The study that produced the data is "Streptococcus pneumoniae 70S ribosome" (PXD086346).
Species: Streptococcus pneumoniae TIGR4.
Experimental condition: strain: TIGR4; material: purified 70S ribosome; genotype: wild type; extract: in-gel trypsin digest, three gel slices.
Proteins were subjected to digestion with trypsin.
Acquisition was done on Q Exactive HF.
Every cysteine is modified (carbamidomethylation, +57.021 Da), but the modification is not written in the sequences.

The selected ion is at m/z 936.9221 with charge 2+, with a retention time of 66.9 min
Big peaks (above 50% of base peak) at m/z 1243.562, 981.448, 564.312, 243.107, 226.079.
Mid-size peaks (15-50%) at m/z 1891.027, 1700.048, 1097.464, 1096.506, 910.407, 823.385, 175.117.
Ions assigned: 175.12 [y1+ +R], 564.31 [y4+ +LFE], 823.39 [y7+ +SGD], 910.41 [y8+ +S], 981.45 [y9+ +A], 1096.51 [y10+ +D], 1243.56 [y11+ +F], 243.11 [b2+ +NQ], 226.08 [b2-NH3+]
Suggested sequence: NQSSNVFDASSGDLFER (high)
Modified residues: none
Elemental formula: C78H117N23O31
Explained intensity: 84%
Bonds covered: 8 of 16
Species: Streptococcus pneumoniae